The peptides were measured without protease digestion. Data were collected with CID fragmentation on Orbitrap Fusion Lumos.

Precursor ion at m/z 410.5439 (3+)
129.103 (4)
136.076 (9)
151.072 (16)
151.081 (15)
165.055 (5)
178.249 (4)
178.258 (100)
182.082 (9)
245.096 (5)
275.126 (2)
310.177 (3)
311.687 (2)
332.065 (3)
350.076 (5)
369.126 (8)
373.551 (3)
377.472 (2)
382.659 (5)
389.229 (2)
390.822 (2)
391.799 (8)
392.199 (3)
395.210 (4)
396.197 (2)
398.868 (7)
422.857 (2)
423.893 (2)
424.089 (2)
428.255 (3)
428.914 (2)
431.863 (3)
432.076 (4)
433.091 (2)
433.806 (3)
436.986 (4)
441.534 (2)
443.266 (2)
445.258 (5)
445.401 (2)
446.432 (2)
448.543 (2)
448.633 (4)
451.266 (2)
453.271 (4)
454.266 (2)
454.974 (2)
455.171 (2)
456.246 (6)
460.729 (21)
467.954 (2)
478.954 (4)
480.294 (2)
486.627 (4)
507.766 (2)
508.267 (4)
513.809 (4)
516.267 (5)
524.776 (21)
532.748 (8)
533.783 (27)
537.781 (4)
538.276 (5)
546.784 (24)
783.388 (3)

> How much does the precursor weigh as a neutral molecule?
1228.610 Da, which is the difference m/z − 1.00728 multiplied by 3.

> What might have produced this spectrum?
#1 HHRINFDKY: very strong

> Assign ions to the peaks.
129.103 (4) ?
136.076 (9) imm(Y)
151.072 (16) ?
151.081 (15) ?
165.055 (5) ?
178.249 (4) ?
178.258 (100) ?
182.082 (9) y1
245.096 (5) ?
275.126 (2) b2
310.177 (3) y2
311.687 (2) ?
332.065 (3) ?
350.076 (5) ?
369.126 (8) ?
373.551 (3) ?
377.472 (2) ?
382.659 (5) ?
389.229 (2) ?
390.822 (2) ?
391.799 (8) ?
392.199 (3) ?
395.210 (4) ?
396.197 (2) ?
398.868 (7) ?
422.857 (2) ?
423.893 (2) ?
424.089 (2) ?
428.255 (3) ?
428.914 (2) ?
431.863 (3) ?
432.076 (4) ?
433.091 (2) ?
433.806 (3) ?
436.986 (4) ?
441.534 (2) ?
443.266 (2) ?
445.258 (5) ?
445.401 (2) ?
446.432 (2) ?
448.543 (2) ?
448.633 (4) ?
451.266 (2) ?
453.271 (4) ?
454.266 (2) ?
454.974 (2) ?
455.171 (2) ?
456.246 (6) ?
460.729 (21) b7++
467.954 (2) ?
478.954 (4) ?
480.294 (2) ?
486.627 (4) ?
507.766 (2) ?
508.267 (4) ?
513.809 (4) ?
516.267 (5) b8-NH3++
524.776 (21) b8++
532.748 (8) ?
533.783 (27) ?
537.781 (4) y8-H2O++
538.276 (5) y8-NH3++
546.784 (24) y8++
783.388 (3) ?

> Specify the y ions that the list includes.
y1, y2 and y8.

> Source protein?
Large ribosomal subunit protein uL15 (RPL27A, P46776), residues 40 to 48.

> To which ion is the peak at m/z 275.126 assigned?
m/z 275.126 is b2: the first 2 residues (HH), charge 1+.